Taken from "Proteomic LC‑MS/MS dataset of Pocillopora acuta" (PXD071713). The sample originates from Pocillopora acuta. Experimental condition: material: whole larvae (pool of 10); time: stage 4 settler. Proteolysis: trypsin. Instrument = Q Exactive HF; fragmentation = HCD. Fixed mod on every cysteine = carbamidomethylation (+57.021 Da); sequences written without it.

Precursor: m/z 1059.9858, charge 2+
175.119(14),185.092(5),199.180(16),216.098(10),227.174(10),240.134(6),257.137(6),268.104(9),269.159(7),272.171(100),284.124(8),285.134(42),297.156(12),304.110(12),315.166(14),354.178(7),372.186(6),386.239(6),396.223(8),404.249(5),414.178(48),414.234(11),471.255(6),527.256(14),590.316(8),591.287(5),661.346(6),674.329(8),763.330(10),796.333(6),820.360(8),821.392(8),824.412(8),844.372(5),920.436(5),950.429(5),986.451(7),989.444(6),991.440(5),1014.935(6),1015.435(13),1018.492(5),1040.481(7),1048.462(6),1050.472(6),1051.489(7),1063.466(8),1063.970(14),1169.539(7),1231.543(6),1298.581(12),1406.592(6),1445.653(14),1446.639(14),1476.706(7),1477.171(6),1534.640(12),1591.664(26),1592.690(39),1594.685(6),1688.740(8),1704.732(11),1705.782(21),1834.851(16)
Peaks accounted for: b3 at 414.178; b2 at 285.134; y13 at 1592.690; y14 at 1705.782; y15 at 1834.851; int(GEK) at 315.166; b4 at 527.256; y12 at 1445.653; int(GEK-H2O) at 297.156; y11 at 1298.581; b5 at 674.329; y7 at 824.412; y14-NH3 at 1688.740; b6 at 821.392; y5 at 590.316; precursor-NH3^2 at 1051.489; y9 at 1040.481; y10 at 1169.539; y16^2 at 986.451; a2 at 257.137; y6 at 661.346; y3-H2O at 386.239; y3 at 404.249; b7 at 950.429
Peptide call: FHEIFFEESEYAGEKEK, very strong
Molecular formula: C98H135N21O32; Calculated mass: 2117.9582 Da; Bond coverage: 12 of 16; Measured neutral mass: 2117.957 Da